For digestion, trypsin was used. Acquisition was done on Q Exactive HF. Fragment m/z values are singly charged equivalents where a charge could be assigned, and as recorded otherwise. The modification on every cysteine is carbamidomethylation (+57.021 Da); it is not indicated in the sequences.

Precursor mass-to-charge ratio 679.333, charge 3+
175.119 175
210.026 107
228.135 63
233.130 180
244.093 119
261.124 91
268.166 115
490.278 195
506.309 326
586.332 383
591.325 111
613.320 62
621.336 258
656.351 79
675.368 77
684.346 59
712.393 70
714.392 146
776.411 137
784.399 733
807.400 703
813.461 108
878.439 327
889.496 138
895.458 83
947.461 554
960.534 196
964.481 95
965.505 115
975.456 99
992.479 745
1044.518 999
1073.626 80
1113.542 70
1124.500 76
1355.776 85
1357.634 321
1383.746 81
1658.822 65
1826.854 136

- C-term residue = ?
  R, arginine.

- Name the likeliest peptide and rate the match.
  RSFVTTDANPYYDAFIR (99%)

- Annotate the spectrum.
  * 1044.52 = y8
* 992.48 = b9
* 784.40 = y6
* 807.40 = b7
* 947.46 = y7
* 878.44 = b8
* 506.31 = y4
* 621.34 = y5
* 490.28 = b4
* 233.13 = internal PY-CO
* 175.12 = y1
* 591.33 = b5
* 975.46 = b9-NH3
* 964.48 = a9
* 261.12 = internal PY